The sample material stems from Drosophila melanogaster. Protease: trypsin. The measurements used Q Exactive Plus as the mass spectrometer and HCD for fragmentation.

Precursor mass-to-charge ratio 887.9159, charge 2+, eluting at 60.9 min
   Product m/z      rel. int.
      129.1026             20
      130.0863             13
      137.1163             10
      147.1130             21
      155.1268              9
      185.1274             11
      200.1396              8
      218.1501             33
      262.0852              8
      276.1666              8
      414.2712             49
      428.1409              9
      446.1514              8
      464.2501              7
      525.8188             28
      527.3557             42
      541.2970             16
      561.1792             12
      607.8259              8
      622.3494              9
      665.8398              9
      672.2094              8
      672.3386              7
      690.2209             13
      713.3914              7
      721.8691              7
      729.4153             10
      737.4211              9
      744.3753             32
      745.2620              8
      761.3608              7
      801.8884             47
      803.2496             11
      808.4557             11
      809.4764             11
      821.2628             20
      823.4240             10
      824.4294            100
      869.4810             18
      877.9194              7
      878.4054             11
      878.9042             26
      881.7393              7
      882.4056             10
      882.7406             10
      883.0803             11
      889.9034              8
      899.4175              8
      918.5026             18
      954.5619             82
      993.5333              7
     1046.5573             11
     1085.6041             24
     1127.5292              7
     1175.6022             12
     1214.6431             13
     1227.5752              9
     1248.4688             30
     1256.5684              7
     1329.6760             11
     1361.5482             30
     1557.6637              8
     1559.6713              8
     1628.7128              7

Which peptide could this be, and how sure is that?
GDDGTDEMPKSDLPVAK, probability 0.99

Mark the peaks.
954.5619: y9
414.2712: y4
801.8884: y15 2+
527.3557: y5
218.1501: y2
744.3753: y14 2+
1361.5482: b13
1248.4688: b12
878.9042: precursor-H2O 2+
1085.6041: y10
147.1130: y1
821.2628: b8
129.1026: y1-H2O
541.2970: internal-PKSDL
1214.6431: y11
130.0863: y1-NH3
690.2209: b7
561.1792: b6
803.2496: b8-H2O
1329.6760: y12
729.4153: y7
428.1409: b5-H2O
672.2094: b7-H2O
1557.6637: b15
200.1396: y2-H2O
446.1514: b5
607.8259: y11 2+
1628.7128: b16

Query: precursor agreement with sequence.
Calculation gives m/z 887.9118, hence an error of +4.6 ppm.

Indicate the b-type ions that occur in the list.
b5, b6, b7, b8, b12, b13, b15 and b16.